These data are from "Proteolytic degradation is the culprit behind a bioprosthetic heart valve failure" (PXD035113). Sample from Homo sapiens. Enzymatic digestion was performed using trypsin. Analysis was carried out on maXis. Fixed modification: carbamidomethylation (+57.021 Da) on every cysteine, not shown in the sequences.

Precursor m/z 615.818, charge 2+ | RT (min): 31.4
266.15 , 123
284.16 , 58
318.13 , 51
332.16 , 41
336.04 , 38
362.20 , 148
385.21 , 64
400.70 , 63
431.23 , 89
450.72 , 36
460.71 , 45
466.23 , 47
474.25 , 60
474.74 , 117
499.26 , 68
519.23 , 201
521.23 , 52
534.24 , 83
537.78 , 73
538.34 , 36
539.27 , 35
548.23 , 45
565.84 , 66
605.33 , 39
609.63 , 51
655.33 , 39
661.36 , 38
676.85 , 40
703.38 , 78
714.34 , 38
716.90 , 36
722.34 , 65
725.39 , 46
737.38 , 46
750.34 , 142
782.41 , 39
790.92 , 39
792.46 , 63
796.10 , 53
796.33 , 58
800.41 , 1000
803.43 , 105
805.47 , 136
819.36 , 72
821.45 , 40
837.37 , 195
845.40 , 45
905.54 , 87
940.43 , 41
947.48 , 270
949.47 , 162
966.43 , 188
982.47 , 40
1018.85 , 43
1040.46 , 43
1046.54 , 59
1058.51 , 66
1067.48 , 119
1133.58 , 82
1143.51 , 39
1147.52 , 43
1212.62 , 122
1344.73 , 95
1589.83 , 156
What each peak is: 519.23 y4, 800.41 y7, 400.70 y7^2+, 947.48 y8, 474.25 y8^2+, 1046.54 y9, 1133.58 y10, 284.16 b3, 431.23 b4, 266.15 b3-18
Putative peptide: PSVFPLAPCSR
Conf.: 0.99
PTMs: only the fixed ones | Chemical formula: C55H87N15O15S | Explained intensity: 35% | Residues whose order the peaks leave open: P5-A7, P8-R11